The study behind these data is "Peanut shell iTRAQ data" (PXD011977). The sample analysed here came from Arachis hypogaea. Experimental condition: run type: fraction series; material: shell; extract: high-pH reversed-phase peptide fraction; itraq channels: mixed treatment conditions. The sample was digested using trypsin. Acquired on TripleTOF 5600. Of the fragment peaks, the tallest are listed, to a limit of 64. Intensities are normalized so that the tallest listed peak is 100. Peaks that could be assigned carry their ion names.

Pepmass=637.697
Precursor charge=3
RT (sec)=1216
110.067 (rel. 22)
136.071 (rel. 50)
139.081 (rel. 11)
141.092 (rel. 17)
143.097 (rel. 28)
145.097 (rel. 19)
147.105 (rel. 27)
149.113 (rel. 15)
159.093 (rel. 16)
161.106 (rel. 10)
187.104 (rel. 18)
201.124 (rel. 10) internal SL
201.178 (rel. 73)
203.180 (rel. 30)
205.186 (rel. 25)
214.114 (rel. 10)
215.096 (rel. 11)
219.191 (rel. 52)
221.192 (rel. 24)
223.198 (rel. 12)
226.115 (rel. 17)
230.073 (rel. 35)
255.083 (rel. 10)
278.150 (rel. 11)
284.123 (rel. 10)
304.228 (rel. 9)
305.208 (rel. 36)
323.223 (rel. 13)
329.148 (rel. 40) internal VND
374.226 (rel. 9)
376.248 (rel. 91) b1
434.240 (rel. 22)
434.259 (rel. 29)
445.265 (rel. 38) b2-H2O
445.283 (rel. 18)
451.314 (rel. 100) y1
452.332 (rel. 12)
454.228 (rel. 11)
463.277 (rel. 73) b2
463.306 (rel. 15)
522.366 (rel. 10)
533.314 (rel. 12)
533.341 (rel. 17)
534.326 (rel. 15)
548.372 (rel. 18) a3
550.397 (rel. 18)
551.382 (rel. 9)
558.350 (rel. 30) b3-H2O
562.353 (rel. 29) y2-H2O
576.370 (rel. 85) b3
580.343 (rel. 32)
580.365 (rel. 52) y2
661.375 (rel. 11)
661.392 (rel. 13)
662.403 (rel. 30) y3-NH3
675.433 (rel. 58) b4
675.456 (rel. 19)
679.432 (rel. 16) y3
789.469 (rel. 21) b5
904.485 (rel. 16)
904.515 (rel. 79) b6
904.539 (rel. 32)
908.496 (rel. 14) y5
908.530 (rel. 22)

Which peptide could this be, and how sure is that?
(+304.21)-ASLVNDVNDVEK(+304.21) (confident)

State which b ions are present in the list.
b1, b2, b3, b4, b5 and b6.

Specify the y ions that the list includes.
y1, y2, y3 and y5.

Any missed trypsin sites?
Zero missed sites.

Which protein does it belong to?
inorganic diphosphatase (Ahy_A10g050902, A0A445BAT5), residues 223 to 234 (other genes whose proteins hold it: 1).